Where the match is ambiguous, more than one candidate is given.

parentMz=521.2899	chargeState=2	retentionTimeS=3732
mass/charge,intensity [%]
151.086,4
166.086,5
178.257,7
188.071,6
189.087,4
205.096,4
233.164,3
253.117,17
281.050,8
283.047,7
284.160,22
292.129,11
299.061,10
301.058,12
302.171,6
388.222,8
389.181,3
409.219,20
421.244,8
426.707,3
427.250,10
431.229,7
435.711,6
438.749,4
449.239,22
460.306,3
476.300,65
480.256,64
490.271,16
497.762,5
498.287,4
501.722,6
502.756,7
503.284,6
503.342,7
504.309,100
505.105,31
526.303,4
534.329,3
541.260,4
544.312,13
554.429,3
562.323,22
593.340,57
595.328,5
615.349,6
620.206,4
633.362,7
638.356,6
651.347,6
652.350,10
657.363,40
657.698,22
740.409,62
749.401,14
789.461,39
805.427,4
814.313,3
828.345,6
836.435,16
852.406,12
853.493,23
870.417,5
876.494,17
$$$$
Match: TSLFIARSF
Reliability: near certain, 99%
Theoretical neutral mass: 1040.5655 Da
Precursor mass error: -0.2 ppm
Intensity explained: 46%
Cleavages seen: 7 of 8
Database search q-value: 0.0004
Protein match: Cytoskeleton-associated protein 5 (CKAP5, Q14008)
Protein positions: 416-424
Organism: Homo sapiens
Precursor neutral mass: 1040.565 Da
Residues the ladder does not order: T1-S2
Labelled peaks: 480.256 y4, 740.409 y6, 593.340 y5, 789.461 b7, 853.493 y7, 284.160 b3-H2O, 449.239 b4, 562.323 b5, 409.219 y3, 876.494 b8, 253.117 y2, 544.312 b5-H2O, 427.250 y7 2+, 421.244 a4, 633.362 b6, 431.229 b4-H2O, 302.171 b3, 615.349 b6-H2O, 166.086 y1, 438.749 b8 2+, 189.087 b2, 534.329 a5

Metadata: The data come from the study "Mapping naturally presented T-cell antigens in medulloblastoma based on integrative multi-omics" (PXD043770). Derived from Homo sapiens. Conditions of this sample: material: brain tumor tissue; clinical group: medulloblastoma; extract: HLA class I immunoprecipitation (W6/32). Was there a digestion step? No, the peptides were measured without protease treatment. Measured on Orbitrap Fusion Lumos (CID).